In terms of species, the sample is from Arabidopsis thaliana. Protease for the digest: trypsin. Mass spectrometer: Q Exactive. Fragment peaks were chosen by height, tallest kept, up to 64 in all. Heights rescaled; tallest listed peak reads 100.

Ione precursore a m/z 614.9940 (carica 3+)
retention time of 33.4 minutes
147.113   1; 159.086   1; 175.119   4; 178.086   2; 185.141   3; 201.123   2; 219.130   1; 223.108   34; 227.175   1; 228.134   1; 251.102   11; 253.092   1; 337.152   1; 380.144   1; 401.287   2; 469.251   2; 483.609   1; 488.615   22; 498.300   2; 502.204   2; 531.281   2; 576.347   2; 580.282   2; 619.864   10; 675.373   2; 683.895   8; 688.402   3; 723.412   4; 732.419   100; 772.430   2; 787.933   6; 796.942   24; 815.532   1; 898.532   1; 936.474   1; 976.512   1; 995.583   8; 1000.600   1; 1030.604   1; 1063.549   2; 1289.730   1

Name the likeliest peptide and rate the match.
  SYEPQSRPPLASELLR 0.99

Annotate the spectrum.
y1 (175.119), y3 (401.287), y6 (688.402), y8 (898.532), y9 (995.583), y9^2+ (498.300), y10^2+ (576.347), y11^2+ (619.864), y12^2+ (683.895), y13^2+ (732.419), y13^3+ (488.615), y14^2+ (796.942), b2 (251.102), b3 (380.144), y12-NH3^2+ (675.373), y13-H2O^2+ (723.412), y14-H2O^2+ (787.933), a2 (223.108), LL internal (227.175), PQSR internal (469.251)